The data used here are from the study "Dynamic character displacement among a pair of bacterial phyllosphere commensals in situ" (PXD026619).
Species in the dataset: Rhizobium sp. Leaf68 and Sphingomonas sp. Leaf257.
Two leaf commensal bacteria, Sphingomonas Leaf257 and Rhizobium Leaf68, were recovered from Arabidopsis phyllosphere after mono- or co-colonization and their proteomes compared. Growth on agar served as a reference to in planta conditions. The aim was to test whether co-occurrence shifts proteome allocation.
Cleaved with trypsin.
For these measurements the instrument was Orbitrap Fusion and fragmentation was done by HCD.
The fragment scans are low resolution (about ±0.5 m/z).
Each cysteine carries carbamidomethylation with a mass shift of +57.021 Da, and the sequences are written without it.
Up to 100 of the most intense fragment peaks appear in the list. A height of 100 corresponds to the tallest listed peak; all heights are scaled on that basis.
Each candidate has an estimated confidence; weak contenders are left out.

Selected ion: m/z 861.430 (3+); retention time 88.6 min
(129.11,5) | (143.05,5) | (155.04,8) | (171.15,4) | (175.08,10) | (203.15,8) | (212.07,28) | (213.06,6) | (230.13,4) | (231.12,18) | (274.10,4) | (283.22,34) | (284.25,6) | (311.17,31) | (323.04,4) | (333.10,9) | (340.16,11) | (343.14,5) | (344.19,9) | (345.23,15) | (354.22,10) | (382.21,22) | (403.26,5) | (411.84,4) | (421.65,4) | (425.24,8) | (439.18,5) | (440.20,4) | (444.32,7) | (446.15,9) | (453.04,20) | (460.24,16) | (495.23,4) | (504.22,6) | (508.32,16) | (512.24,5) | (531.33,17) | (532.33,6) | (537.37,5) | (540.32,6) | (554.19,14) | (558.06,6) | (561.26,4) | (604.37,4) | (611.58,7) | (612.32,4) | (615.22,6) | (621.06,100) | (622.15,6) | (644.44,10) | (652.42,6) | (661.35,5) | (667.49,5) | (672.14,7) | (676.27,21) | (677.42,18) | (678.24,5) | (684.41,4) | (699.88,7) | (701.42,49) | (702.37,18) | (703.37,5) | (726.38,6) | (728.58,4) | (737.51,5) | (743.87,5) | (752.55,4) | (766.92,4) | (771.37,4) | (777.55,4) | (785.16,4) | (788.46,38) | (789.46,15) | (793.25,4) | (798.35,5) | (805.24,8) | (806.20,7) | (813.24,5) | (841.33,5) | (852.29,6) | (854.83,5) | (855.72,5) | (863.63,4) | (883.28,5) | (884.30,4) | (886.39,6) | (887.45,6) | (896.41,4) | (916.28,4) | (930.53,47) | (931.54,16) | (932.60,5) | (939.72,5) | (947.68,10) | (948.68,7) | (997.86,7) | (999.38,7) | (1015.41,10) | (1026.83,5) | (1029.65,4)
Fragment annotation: 175.08 is y1, 203.15 is a2, 231.12 is b2, 274.10 is y2, 344.19 is b3, 345.23 is y3, 460.24 is y4, 504.22 is b4, 508.32 is b9^2, 531.33 is y5, 532.33 is y5+i, 561.26 is b5, 621.06 is y14^2, 644.44 is y6, 676.27 is b6, 684.41 is y7-NH3, 701.42 is y7, 702.37 is y7+i, 771.37 is y8-NH3, 788.46 is y8, 789.46 is y8+i, 887.45 is b8, 930.53 is y10, 931.54 is y10+i, 1015.41 is b9, 1029.65 is y11
Candidate sequences:
#1 MVICGDPNQVDLPGGVAASGLADAVR | 99%
Molecular formula: C108H180N32O37S2; Calculated monoisotopic mass: 2581.2629 Da; Intensity explained: 47%; Backbone bonds with an ion: 18 of 25; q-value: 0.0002; Neutral mass: 2581.268 Da; Order not fixed by the main ion series: M1-V2, P7-N8, V10-L12, P13-G15